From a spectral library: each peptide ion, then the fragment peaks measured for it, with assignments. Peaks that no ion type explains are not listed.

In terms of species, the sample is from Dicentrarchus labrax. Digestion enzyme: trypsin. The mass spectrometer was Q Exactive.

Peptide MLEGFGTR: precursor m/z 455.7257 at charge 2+
(74.061,8) "T immonium"
(84.045,9) "E-H2O immonium"
(86.097,100) "L/I immonium"
(102.055,8) "E immonium"
(104.053,56) "M immonium"
(112.087,4) "R-NH3 immonium"
(120.081,37) "F immonium"
(158.093,4) "y1-NH3"
(175.119,20) "y1"
(187.071,2) "EG internal"
(215.139,12) "LE-CO internal"
(217.137,87) "a2"
(243.134,4) "LE internal"
(245.131,15) "b2"
(259.140,2) "y2-NH3"
(316.161,2) "y3-NH3"
(333.188,7) "y3"
(374.174,2) "b3"
(480.257,4) "y4"
(537.278,34) "y5"
(648.309,5) "y6-H2O"
(666.319,32) "y6"
(779.407,4) "y7"
How sure: confident, 99%

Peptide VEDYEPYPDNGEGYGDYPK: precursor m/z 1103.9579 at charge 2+
(201.123,24) "a2"
(229.118,24) "b2"
(233.128,22) "PY-CO internal"
(244.166,27) "y2"
(245.077,15) "ED internal"
(251.102,32) "DY-CO internal"
(261.123,24) "PY internal"
(279.097,19) "DY internal"
(293.113,22) "YE internal"
(344.144,55) "b3"
(390.129,17) "EDY-H2O internal"
(407.229,14) "y3"
(408.141,34) "EDY internal"
(479.214,23) "a4"
(507.207,19) "b4"
(513.195,12) "PDNGE internal"
(537.183,12) "EDYE internal"
(579.276,19) "y5"
(636.251,15) "b5"
(656.275,14) "y12^2"
(799.363,22) "y7"
(1099.467,21) "y10"
(1311.547,100) "y12"
(1554.645,10) "y14-NH3"
(1571.667,77) "y14"
(1682.703,9) "y15-H2O"
How sure: confident, 99%

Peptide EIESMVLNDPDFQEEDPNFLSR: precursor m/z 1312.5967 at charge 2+
(215.139,9) "a2"
(219.079,3) "SM internal"
(225.123,7) "b2-H2O"
(243.134,8) "b2"
(245.124,4) "y2-NH3"
(262.150,7) "y2"
(318.148,6) "SMV internal"
(330.111,8) "ESM-H2O internal"
(348.122,4) "ESM internal"
(372.176,4) "b3"
(375.234,8) "y3"
(441.198,15) "b4-H2O"
(447.190,6) "ESMV internal"
(459.208,5) "b4"
(572.238,13) "b5-H2O"
(590.249,7) "b5"
(671.305,9) "b6-H2O"
(689.316,16) "b6"
(716.371,4) "y6-NH3"
(733.398,100) "y6"
(848.424,14) "y7"
(977.459,6) "y8"
(1106.510,12) "y9"
(1234.567,9) "y10"
(1381.636,7) "y11"
(1382.641,11) "y11 M+1"
(1593.720,60) "y13"
(1708.746,12) "y14"
(1805.770,4) "y15-NH3"
(1822.782,17) "y15"
(1935.868,14) "y16"
How sure: confident, 99%